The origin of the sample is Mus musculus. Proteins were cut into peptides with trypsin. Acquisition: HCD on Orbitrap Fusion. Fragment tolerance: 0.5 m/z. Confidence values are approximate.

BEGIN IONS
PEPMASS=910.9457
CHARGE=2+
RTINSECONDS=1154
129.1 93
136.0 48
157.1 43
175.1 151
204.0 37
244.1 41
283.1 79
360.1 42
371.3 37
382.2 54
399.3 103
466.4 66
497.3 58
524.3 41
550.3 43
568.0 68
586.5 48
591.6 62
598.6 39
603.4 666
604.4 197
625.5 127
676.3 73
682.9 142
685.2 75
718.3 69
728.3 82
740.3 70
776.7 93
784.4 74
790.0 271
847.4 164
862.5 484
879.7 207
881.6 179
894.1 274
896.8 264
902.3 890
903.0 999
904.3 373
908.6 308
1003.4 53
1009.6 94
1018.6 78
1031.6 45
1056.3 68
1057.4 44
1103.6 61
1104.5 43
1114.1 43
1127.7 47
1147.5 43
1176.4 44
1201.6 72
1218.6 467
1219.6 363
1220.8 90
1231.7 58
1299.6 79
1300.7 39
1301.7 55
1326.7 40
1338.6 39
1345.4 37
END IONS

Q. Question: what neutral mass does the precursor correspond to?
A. From (m/z − 1.00728) × 2 we get 1819.877 Da.

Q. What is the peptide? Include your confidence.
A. RIEQHYFEDWGKGR
Estimated confidence: 0.99

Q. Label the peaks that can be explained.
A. 129.1 -> a(1), 136.0 -> immonium Y, 157.1 -> y(1)-H2O, 175.1 -> y(1), 371.3 -> a(3), 382.2 -> b(3)-NH3, 399.3 -> b(3), 603.4 -> y(5), 604.4 -> y(5) isotope, 718.3 -> y(6), 776.7 -> y(12)(2+), 847.4 -> y(7), 902.3 -> p-H2O(2+), 1103.6 -> b(8), 1104.5 -> b(8) isotope, 1201.6 -> b(9)-NH3, 1218.6 -> b(9), 1219.6 -> b(9) isotope

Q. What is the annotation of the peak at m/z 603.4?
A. That peak, m/z 603.4, is y(5): the last 5 residues (WGKGR), charge 1+.

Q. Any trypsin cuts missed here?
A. 2 (after R1 and K12).